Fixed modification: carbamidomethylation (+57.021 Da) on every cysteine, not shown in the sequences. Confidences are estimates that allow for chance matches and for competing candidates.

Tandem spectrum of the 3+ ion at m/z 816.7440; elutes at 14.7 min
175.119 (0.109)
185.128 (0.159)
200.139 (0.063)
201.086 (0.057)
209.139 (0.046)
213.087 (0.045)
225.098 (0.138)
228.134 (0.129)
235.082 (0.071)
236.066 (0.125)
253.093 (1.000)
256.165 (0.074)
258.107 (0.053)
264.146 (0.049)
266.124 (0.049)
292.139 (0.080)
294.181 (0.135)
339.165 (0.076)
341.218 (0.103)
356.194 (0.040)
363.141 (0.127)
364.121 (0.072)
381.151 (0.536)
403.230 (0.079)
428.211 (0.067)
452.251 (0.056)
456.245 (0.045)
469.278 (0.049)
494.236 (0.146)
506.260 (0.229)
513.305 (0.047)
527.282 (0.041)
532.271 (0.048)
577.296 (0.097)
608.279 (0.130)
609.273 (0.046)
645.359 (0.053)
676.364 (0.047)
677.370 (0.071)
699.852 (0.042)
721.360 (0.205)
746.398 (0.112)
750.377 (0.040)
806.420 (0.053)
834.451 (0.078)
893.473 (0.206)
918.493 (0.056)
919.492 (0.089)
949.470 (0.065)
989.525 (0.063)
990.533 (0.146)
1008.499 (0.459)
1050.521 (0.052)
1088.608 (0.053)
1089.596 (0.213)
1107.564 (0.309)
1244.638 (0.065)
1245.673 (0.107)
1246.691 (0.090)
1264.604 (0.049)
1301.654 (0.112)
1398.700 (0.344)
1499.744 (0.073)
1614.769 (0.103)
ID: DHQINLIDTPGHVDFTIEVER
Estimated confidence: high, 99%
Mods: none
Elemental formula: C107H166N30O36
Mass error: +0.8 ppm
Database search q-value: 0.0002
Protein match: Elongation factor G (fusA, P56002)
Residues: 74-94
Organism: Helicobacter pylori
Observed mass: 2447.210 Da
Residues the ladder does not order: D1-H2, V19-E20
Interpreted peaks: 175.119 is y1+; 200.139 is internal IN-CO; 225.098 is a2+; 228.134 is internal IN; 235.082 is b2-H2O+; 253.093 is b2+; 266.124 is internal HQ; 292.139 is internal PGH; 341.218 is internal INL; 356.194 is internal QIN; 363.141 is b3-H2O+; 364.121 is b3-NH3+; 381.151 is b3+; 403.230 is y3+; 456.245 is internal NLID; 469.278 is internal QINL; 494.236 is b4+; 532.271 is y4+; 608.279 is b5+; 609.273 is b5+ M+1; 645.359 is y5+; 699.852 is y12++; 721.360 is b6+; 746.398 is y6+; 750.377 is y13++; 834.451 is b7+; 893.473 is y7+; 949.470 is b8+; 1008.499 is y8+; 1050.521 is b9+; 1107.564 is y9+; 1244.638 is y10+; 1301.654 is y11+; 1398.700 is y12+; 1499.744 is y13+; 1614.769 is y14+

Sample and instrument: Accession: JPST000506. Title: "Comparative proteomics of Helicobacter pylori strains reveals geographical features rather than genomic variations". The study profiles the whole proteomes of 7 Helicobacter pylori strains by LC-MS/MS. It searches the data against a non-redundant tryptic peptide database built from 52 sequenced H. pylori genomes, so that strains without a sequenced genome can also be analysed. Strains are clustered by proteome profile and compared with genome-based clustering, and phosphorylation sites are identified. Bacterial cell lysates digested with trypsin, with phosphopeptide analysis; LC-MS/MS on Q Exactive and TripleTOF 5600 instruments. The sample: organism: Helicobacter pylori. The digesting enzyme was trypsin.